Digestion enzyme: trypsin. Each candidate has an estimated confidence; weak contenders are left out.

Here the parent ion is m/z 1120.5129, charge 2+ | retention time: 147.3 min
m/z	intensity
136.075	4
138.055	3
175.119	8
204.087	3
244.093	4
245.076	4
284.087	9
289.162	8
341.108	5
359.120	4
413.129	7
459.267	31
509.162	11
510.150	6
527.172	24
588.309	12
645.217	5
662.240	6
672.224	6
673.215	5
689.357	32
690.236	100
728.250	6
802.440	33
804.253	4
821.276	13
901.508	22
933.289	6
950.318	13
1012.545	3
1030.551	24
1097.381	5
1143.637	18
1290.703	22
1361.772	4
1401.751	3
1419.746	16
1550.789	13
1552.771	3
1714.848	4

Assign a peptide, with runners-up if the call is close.
(pyro)-QGDENYMEFLEVLTEGLNR
Assignment confidence: 0.99
Other possibilities: none found

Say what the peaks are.
mz,ion
175.119,y1+ +R
289.162,y2+ +N
459.267,y4+ +GL
588.309,y5+ +E
689.357,y6+ +T
802.440,y7+ +L
901.508,y8+ +V
1030.551,y9+ +E
1143.637,y10+ +L
1290.703,y11+ +F
1419.746,y12+ +E
1550.789,y13+ +M
284.087,b3+ +(pyro)-QGD
413.129,b4+ +E
527.172,b5+ +N
690.236,b6+ +Y
821.276,b7+ +M
950.318,b8+ +E
1097.381,b9+ +F
1012.545,y9-H2O+
509.162,b5-H2O+
510.150,b5-NH3+
672.224,b6-H2O+
673.215,b6-NH3+
804.253,b7-NH3+
933.289,b8-NH3+
662.240,a6+
244.093,int. EN
245.076,int. DE
341.108,int. DEN-H2O
359.120,int. DEN
136.075,imm. Y